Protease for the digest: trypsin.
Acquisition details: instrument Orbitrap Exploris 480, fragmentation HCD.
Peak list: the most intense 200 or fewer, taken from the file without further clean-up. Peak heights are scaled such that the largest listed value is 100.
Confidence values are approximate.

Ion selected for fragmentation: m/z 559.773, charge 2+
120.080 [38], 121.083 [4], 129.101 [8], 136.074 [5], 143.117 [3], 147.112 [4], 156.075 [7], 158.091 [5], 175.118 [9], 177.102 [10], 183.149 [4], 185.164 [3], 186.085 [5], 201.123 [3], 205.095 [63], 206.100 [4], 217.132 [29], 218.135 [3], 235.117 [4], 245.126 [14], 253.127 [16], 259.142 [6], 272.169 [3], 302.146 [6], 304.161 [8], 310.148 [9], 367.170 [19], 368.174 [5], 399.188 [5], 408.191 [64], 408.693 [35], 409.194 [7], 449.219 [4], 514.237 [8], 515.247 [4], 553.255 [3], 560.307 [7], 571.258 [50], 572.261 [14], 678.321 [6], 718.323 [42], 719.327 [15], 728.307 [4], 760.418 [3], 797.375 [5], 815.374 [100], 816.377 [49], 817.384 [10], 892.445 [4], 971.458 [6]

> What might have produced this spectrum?
FGVPFGFGGPH (99%)

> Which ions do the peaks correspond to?
y1 +H 156.075
y2 +P 253.127
y3 +G 310.148
y4 +G 367.170
y5 +F 514.237
y6 +G 571.258
y7 +F 718.323
y8 +P 815.374
y8^2 408.191
y10 +GV 971.458
b2 +FG 205.095
b3 +V 304.161
y2-H2O 235.117
a2 177.102
int(PF-CO) 217.132
int(PF) 245.126
int(PFG) 302.146
Imm-F 120.080
Imm-F M+1 121.083
b2 M+1 206.100
int(PF-CO) M+1 218.135
y4 M+1 368.174
y8^2 M+1 408.693
y8^2 M+2 409.194
y6 M+1 572.261
y7 M+1 719.327
y8 M+1 816.377
y8 M+2 817.384

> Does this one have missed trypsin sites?
None were missed.